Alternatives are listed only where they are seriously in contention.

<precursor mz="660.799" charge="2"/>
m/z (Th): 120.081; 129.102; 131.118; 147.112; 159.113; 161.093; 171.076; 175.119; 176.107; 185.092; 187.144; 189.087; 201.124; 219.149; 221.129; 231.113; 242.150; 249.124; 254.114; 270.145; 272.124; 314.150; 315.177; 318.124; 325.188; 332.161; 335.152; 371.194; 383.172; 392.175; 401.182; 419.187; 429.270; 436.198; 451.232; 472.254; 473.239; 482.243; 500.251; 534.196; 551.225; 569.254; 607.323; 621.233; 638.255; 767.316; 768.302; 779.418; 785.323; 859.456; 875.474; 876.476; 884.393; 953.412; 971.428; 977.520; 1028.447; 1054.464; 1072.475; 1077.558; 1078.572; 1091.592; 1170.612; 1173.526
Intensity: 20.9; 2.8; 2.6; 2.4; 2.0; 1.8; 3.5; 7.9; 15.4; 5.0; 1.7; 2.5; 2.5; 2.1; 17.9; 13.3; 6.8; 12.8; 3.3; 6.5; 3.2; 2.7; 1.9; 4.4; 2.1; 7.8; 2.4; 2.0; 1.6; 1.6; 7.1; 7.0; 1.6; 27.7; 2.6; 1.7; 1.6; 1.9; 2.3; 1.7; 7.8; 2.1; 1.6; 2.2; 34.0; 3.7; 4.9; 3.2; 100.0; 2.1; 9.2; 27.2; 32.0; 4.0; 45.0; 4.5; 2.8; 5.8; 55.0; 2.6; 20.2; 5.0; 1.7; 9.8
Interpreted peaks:
y1 175.119
y2 335.152
y3 436.198
y4 551.225
y5 638.255
y6 785.323
y7 884.393
y8 971.428
y9 1072.475
y10 1173.526
b2 249.124
y2-NH3 318.124
y4-NH3 534.196
y5-NH3 621.233
y6-H2O 767.316
y6-NH3 768.302
y8-H2O 953.412
y9-H2O 1054.464
b2-H2O 231.113
b3-H2O 332.161
a2 221.129
int(TS-CO) 161.093
int(TS-H2O) 171.076
int(TS) 189.087
immonium F 120.081
Proposed sequence: FTTSVFSDTC[+57.0215]R
Confidence: firm
Elemental formula: C56H85N15O20S
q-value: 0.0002
Measured neutral mass: 1319.583 Da

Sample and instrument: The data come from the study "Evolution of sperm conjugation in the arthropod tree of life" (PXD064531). Sample conditions: organism: Cuerna striata; material: spermatostyles (pooled from several males); extract: SDS-PAGE gel slice, in-gel tryptic digest; fraction: gel slice 3. The peptides result from digestion with trypsin. Spectra were acquired on Orbitrap Fusion Lumos.